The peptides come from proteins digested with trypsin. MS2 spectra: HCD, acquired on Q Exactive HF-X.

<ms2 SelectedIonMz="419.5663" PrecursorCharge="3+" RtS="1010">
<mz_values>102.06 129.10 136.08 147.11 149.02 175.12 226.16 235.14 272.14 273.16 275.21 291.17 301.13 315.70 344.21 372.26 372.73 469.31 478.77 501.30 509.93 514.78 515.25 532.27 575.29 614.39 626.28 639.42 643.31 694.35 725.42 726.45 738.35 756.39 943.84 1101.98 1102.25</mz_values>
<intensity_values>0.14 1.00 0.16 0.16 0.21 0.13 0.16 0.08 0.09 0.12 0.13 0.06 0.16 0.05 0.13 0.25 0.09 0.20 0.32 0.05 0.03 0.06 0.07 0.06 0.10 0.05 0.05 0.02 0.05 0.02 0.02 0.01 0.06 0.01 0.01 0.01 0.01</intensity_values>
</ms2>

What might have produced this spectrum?
KEEQQLEPKK (secure)

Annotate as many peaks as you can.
{"147.11": "y1", "275.21": "y2", "372.26": "y3", "501.30": "y4", "614.39": "y5", "515.25": "b4", "643.31": "b5", "756.39": "b6", "129.10": "y1-H2O", "725.42": "y6-NH3", "626.28": "b5-NH3", "102.06": "immonium E"}

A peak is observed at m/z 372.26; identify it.
m/z: 372.26 | Ion: y3 | Description: the last 3 residues (PKK), charge 1+

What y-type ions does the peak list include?
y1, y2, y3, y4 and y5.

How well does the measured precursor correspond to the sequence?
Calculated m/z 419.5663 implies an error of -0.1 ppm.